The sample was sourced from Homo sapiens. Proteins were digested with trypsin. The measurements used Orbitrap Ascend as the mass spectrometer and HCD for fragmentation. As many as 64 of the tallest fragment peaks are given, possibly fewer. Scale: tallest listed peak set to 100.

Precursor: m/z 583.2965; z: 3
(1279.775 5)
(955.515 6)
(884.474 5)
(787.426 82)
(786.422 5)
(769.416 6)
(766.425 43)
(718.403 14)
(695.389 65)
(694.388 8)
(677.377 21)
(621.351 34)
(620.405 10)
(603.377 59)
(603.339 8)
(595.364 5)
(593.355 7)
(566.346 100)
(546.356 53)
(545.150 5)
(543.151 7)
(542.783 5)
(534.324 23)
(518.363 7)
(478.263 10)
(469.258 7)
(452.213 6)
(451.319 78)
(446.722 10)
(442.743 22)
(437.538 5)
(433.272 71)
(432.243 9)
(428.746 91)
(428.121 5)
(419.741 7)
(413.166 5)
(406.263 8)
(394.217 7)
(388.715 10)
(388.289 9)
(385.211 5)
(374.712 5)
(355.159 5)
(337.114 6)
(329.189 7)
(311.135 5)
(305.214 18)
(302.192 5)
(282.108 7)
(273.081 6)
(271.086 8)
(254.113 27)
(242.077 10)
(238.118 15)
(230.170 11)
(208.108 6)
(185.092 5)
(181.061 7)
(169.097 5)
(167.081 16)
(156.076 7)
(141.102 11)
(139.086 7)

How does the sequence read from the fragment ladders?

The precursor appears at m/z 583.2965 with charge 3+; its neutral mass is 1746.868 Da.

Reading from the C-terminal end, the y series starts at water plus a proton (19.018):
y1 451.319: +432.301 = K(+304.21)
y2 566.346: +115.027 = D
y3 695.389: +129.043 = E
y4 766.425: +71.036 = A
Subtracting the last y ion from MH+: 981.45 = an unresolved gap

b ladder (N-terminus first), start = proton (1.007):
b1 433.272: +432.265 = Q with the terminal +304.21
b2 546.356: +113.084 = L/I
b3 603.377: +57.021 = G
b4 718.403: +115.026 = D

Across the two ladders, b 718.403 to the complement of y 766.425: 264.05 = an unresolved gap

From these steps alone: [TMTpro]-QLGD[264.05 Da]AEDK[TMTpro]. Mass does not tell L from I, so L stands for either.

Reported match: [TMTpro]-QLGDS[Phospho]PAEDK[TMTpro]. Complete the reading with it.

264.05 Da is S[Phospho]P, whose residues add up to 264.051.
The whole peptide comes to 1746.869 Da, against 1746.868 measured.

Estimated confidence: 99%
Peak annotations:
141.102 internal-PA-CO
169.097 internal-PA
305.214 whole tag
374.712 y4-H2O++
413.166 internal-PAED
432.243 y5++
433.272 b1+
451.319 y1+
518.363 a2+
546.356 b2+
566.346 y2+
603.377 b3+
677.377 y3-H2O+
695.389 y3+
718.403 b4+
766.425 y4+
787.426 b5-H3PO4+
884.474 b6-H3PO4+
955.515 b7-H3PO4+